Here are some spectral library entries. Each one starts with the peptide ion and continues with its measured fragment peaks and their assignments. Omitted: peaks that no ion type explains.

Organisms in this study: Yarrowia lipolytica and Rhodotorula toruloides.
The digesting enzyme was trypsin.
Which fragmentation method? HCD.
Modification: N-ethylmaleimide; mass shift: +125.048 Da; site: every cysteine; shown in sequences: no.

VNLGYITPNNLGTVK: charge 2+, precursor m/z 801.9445
129.101 | 4 y1-H2O,
136.075 | 12 immonium Y,
147.112 | 5 y1,
197.091 | 6 b2-NH3,
200.137 | 5 int. NL-CO,
214.117 | 52 b2,
228.132 | 7 int. NL,
285.154 | 13 int. NLG,
313.149 | 5 int. TPN,
327.202 | 9 b3,
334.176 | 11 int. LGY,
367.197 | 9 b4-NH3,
384.223 | 8 b4,
404.249 | 9 y4,
435.222 | 4 int. GYIT,
448.218 | 13 int. NLGY,
517.332 | 5 y5,
519.293 | 9 a5,
530.260 | 12 b5-NH3,
547.286 | 11 b5,
631.377 | 3 y6,
643.344 | 9 b6-NH3,
660.376 | 3 b6,
695.391 | 3 y13++,
743.406 | 4 b7-H2O,
744.387 | 5 b7-NH3,
761.412 | 3 b7,
825.441 | 3 y8-NH3,
842.470 | 84 y8,
925.512 | 6 y9-H2O,
926.492 | 3 y9-NH3,
943.517 | 100 y9,
1056.601 | 78 y10,
1219.667 | 26 y11,
1276.687 | 61 y12,
1389.771 | 15 y13
How sure: confident

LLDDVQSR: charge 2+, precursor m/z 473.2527
175.118 | 2 y1,
199.179 | 47 a2,
227.174 | 13 b2,
262.150 | 2 y2,
342.201 | 2 b3,
390.208 | 6 y3,
416.710 | 2 y7++,
457.229 | 1 b4,
489.277 | 12 y4,
586.286 | 2 y5-H2O,
604.304 | 14 y5,
701.319 | 2 y6-H2O,
702.306 | 1 y6-NH3,
719.330 | 100 y6,
832.413 | 22 y7
How sure: confident

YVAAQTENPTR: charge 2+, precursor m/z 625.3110
115.086 | 1 int. AA-CO,
136.075 | 24 immonium Y,
143.081 | 2 int. AA,
175.118 | 2 y1,
200.102 | 1 int. AQ,
235.144 | 63 a2,
242.150 | 1 int. VAA,
263.139 | 34 b2,
271.140 | 3 int. AAQ,
334.176 | 19 b3,
373.219 | 10 y3,
377.219 | 3 a4,
405.212 | 5 b4,
414.204 | 4 y7-H2O++,
423.210 | 3 y7++,
449.722 | 2 y8-H2O++,
458.728 | 1 y8++,
470.237 | 1 y4-NH3,
485.241 | 5 y9-H2O++,
485.733 | 1 y9-NH3++,
487.262 | 9 y4,
494.246 | 2 y9++,
533.272 | 2 b5,
543.780 | 1 y10++,
616.305 | 14 y5,
717.352 | 30 y6,
827.401 | 4 y7-H2O,
828.385 | 5 y7-NH3,
845.410 | 30 y7,
898.435 | 1 y8-H2O,
899.418 | 1 y8-NH3,
916.447 | 34 y8,
969.472 | 3 y9-H2O,
970.456 | 4 y9-NH3,
987.483 | 100 y9,
1086.551 | 4 y10
How sure: confident